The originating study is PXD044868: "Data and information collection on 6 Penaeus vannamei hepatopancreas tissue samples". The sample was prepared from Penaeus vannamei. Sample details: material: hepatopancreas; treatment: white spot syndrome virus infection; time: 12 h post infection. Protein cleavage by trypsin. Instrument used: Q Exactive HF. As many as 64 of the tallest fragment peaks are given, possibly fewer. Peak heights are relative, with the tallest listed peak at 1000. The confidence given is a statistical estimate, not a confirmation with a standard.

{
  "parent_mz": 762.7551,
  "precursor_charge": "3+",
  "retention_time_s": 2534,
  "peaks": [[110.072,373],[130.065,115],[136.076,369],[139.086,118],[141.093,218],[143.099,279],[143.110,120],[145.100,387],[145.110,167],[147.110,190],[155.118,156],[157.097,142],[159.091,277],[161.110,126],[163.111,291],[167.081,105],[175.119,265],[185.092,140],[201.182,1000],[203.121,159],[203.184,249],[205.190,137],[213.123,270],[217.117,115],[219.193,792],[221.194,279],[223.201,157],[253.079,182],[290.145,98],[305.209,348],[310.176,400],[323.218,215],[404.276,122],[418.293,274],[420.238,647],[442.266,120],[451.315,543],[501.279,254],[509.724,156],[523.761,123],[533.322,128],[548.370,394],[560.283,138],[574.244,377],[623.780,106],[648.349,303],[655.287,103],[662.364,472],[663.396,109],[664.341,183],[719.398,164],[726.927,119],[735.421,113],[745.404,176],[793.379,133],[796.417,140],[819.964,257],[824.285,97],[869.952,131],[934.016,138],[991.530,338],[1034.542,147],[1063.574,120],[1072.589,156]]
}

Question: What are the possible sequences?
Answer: (+304.21)-DIDGEERPVLYFPK(+304.21)
Match probability: 99%
Could also be: none in contention

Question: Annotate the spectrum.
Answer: 136.076 -> imm(Y); 420.238 -> b1; 451.315 -> y1; 533.322 -> b2; 548.370 -> y2; 560.283 -> b7++; 648.349 -> b3; 726.927 -> y9++; 796.417 -> b11++; 819.964 -> y11++; 869.952 -> b12++; 934.016 -> y13++